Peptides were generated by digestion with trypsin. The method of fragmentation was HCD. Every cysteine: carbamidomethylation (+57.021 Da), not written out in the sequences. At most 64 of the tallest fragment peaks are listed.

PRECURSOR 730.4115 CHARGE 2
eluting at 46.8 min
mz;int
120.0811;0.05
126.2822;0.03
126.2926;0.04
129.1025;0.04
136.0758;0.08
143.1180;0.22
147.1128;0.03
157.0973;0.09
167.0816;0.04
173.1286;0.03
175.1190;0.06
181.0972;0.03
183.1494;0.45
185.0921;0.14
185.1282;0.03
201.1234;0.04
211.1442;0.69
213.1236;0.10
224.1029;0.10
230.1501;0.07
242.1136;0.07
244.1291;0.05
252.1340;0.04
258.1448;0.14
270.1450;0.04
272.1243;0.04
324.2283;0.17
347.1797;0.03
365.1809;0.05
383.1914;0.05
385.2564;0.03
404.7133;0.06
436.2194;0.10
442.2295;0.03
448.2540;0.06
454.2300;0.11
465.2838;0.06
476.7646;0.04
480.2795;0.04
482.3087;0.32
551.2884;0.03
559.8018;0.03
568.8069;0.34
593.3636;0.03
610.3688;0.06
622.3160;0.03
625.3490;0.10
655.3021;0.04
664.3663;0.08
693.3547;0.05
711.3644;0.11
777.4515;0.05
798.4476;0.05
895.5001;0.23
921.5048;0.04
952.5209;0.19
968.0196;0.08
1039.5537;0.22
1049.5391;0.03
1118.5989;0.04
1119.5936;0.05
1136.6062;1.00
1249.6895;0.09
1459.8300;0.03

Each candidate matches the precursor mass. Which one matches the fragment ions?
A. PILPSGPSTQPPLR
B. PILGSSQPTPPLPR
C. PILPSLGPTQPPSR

The answer is A.

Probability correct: 90%
Ions assigned: int(PS-CO) = 157.0973, int(PS-H2O) = 167.0816, y1 = 175.1190, a2 = 183.1494, int(PS) = 185.0921, b2 = 211.1442, int(PSG-H2O) = 224.1029, int(PSG) = 242.1136, b3 = 324.2283, y3 = 385.2564, y8²⁺ = 448.2540, y4-NH3 = 465.2838, y9²⁺ = 476.7646, y4 = 482.3087, y11-H2O²⁺ = 559.8018, y11²⁺ = 568.8069, y5 = 610.3688, y12²⁺ = 625.3490, y7 = 798.4476, y8 = 895.5001, y9 = 952.5209, y10 = 1039.5537, y11-H2O = 1118.5989, y11-H2O 13C = 1119.5936, y11 = 1136.6062, y12 = 1249.6895, prec = 1459.8300